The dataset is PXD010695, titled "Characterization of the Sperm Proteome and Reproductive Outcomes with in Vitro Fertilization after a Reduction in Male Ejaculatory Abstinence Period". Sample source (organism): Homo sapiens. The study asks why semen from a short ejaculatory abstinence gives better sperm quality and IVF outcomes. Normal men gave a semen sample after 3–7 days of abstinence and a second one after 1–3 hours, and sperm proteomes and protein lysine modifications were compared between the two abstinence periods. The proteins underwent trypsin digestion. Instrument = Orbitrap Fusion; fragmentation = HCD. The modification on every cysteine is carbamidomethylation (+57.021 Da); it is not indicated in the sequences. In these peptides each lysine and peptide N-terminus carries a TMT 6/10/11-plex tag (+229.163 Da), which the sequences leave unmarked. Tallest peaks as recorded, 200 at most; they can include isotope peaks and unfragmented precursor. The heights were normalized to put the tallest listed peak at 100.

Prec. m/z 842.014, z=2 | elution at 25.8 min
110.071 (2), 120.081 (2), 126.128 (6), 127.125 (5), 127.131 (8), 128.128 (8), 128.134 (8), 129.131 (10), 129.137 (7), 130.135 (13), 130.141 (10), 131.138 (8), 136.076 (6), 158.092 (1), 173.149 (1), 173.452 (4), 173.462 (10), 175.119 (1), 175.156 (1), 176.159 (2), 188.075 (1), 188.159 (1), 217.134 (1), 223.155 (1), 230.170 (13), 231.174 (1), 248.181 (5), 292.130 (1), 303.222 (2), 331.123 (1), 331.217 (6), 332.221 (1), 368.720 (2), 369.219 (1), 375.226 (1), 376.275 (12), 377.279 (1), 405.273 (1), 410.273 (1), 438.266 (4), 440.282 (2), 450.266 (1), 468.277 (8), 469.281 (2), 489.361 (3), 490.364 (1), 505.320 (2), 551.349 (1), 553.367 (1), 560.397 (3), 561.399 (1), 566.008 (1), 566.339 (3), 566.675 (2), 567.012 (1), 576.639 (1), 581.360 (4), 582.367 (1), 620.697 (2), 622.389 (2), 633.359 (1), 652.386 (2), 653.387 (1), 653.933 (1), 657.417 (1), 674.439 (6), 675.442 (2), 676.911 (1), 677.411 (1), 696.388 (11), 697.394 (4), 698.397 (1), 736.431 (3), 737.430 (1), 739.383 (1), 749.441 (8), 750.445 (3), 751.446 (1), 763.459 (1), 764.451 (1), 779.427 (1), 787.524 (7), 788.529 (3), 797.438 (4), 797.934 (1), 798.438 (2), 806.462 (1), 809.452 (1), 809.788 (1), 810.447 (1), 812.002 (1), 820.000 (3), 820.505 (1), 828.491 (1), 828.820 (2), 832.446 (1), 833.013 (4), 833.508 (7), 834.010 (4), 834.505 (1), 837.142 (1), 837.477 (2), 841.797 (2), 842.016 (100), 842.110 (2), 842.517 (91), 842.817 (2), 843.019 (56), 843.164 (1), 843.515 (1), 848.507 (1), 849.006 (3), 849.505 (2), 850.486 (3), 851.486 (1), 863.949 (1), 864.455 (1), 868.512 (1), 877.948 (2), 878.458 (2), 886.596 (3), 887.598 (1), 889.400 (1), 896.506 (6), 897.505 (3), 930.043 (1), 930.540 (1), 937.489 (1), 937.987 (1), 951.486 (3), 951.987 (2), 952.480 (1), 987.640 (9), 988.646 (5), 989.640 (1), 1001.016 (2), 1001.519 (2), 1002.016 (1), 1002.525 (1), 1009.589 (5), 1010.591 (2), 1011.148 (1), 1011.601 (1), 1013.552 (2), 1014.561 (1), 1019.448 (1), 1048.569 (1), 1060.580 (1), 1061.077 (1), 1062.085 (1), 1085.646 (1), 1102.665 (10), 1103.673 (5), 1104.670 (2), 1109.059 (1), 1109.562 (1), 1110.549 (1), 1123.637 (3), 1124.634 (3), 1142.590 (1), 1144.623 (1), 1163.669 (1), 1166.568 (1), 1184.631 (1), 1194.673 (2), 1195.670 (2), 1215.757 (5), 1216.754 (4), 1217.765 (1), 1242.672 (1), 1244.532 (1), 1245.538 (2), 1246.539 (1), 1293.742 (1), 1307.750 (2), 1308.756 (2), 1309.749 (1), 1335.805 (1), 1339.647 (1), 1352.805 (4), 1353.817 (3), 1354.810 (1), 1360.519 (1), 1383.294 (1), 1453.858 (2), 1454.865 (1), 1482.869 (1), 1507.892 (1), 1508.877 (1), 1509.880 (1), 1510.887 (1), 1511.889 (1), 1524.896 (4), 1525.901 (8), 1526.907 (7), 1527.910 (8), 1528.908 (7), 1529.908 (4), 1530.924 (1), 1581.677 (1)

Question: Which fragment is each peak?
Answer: [(376.275, "y1 +K"), (489.361, "y2 +L"), (560.397, "y3 +A"), (674.439, "y4 +N"), (787.524, "y5 +I"), (886.596, "y6 +V"), (987.640, "y7 +T"), (1102.665, "y8 +D"), (1215.757, "y9 +I"), (1352.805, "y10 +H"), (676.911, "y10(2+)"), (331.217, "b1 +T"), (468.277, "b2 +H"), (581.360, "b3 +I"), (696.388, "b4 +D"), (797.438, "b5 +T"), (896.506, "b6 +V"), (1009.589, "b7 +I"), (1123.637, "b8 +N"), (1194.673, "b9 +A"), (1307.750, "b10 +L"), (657.417, "y4-17"), (1085.646, "y8-17"), (450.266, "b2-18"), (779.427, "b5-18"), (303.222, "a1"), (440.282, "a2"), (553.367, "a3"), (868.512, "a6"), (833.013, "precursor-18(2+)"), (833.508, "precursor-17(2+)"), (842.016, "precursor(2+)"), (110.071, "immonium H"), (230.170, "tag ion"), (126.128, "reporter ion"), (127.125, "reporter ion"), (127.131, "reporter ion"), (128.128, "reporter ion"), (128.134, "reporter ion"), (129.131, "reporter ion"), (129.137, "reporter ion"), (130.135, "reporter ion"), (130.141, "reporter ion"), (131.138, "reporter ion"), (231.174, "tag ion M+1"), (332.221, "b1 M+1"), (377.279, "y1 M+1"), (469.281, "b2 M+1"), (490.364, "y2 M+1"), (561.399, "y3 M+1"), (582.367, "b3 M+1"), (675.442, "y4 M+1"), (677.411, "y10(2+) M+1"), (697.394, "b4 M+1"), (698.397, "b4 M+2"), (788.529, "y5 M+1"), (798.438, "b5 M+1"), (834.010, "precursor-17(2+) M+1"), (834.505, "precursor-17(2+) M+2"), (842.517, "precursor(2+) M+1"), (843.019, "precursor(2+) M+2"), (843.515, "precursor(2+) M+3"), (887.598, "y6 M+1"), (897.505, "b6 M+1"), (988.646, "y7 M+1"), (1010.591, "b7 M+1"), (1011.601, "b7 M+2"), (1103.673, "y8 M+1"), (1104.670, "y8 M+2"), (1124.634, "b8 M+1"), (1195.670, "b9 M+1"), (1216.754, "y9 M+1"), (1217.765, "y9 M+2"), (1308.756, "b10 M+1"), (1309.749, "b10 M+2"), (1353.817, "y10 M+1"), (1354.810, "y10 M+2")]

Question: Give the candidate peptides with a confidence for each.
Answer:
#1 THIDTVINALK	near certain

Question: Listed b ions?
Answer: b1, b2, b3, b4, b5, b6, b7, b8, b9 and b10.

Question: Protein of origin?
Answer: AP-2 complex subunit alpha-1 (AP2A1, O95782), residues 368 to 378.